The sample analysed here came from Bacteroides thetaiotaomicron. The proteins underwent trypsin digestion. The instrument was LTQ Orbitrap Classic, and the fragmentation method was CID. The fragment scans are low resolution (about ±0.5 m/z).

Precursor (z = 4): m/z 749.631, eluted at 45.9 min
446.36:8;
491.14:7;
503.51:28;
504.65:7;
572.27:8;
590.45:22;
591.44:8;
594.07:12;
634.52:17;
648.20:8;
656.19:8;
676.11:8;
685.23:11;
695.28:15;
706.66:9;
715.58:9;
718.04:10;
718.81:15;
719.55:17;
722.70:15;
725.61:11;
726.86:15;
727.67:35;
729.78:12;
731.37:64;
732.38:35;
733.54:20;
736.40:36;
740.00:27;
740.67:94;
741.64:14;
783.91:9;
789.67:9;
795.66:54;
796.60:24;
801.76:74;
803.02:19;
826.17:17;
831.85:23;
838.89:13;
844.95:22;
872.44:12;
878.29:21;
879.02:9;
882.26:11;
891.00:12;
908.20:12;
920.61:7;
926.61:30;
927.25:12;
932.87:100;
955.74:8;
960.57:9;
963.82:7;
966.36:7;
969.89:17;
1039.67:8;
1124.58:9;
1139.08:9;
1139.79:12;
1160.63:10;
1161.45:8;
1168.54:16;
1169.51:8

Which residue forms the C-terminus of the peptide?
That is arginine (R).

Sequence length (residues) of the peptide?
It has 29 residues.

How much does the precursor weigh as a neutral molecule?
2994.495 Da, from (m/z − 1.00728) × 4.

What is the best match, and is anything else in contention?
VTYTEPGMKGDTATNTLKPATVESGATVR
Confidence: 0.99

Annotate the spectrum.
446.36 y4
503.51 y5
590.45 y6
719.55 y7
715.58 y14^2
1124.58 y22^2
801.76 y24^3
932.87 y27^3
783.91 b15^2
891.00 b17^2
706.66 y21^3 or y14-H2O^2
726.86 b14^2 or b21^3
504.65 y5 M+1
591.44 y6 M+1